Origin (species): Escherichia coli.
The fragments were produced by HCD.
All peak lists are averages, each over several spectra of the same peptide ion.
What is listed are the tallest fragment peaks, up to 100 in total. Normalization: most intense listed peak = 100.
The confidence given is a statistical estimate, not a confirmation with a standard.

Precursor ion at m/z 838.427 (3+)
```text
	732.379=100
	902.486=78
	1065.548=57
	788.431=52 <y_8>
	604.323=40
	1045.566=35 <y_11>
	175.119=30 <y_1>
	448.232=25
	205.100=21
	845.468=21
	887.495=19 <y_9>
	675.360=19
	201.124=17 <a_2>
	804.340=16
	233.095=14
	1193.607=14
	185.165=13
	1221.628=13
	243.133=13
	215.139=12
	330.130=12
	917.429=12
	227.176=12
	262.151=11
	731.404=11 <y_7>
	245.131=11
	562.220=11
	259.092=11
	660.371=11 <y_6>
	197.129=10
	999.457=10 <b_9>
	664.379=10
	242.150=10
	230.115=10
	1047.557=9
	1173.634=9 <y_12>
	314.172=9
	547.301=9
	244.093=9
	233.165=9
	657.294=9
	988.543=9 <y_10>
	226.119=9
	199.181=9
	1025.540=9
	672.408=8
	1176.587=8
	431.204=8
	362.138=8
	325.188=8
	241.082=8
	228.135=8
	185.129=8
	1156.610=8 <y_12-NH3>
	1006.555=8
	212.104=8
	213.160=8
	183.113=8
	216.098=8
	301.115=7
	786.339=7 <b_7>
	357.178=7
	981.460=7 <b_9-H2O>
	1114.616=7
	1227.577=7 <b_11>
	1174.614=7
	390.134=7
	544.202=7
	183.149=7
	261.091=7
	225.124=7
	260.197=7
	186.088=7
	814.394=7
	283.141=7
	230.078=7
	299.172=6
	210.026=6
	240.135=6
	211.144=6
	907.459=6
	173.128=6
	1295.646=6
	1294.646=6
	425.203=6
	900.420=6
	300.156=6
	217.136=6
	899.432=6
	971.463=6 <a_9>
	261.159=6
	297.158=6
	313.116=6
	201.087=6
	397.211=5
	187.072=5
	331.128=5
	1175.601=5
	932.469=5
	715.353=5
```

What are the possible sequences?
EVN[Deamidated]GKPC[Carbamidomethyl]NVVELQGTVGASVAIDR (90%) / EVNGKPC[Carbamidomethyl]N[Deamidated]VVELQGTVGASVAIDR (5%)
The peaks do not settle the modification site.

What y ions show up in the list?
y1, y6, y7, y8, y9, y10, y11 and y12.

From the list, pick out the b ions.
b7, b9 and b11.

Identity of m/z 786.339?
Identity of m/z 786.339: b_7 - the first 7 residues (EVNGKPC), charge 1+.

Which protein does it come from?
Galactofuranose-binding protein YtfQ (ytfQ, P39325), residues 144 to 167.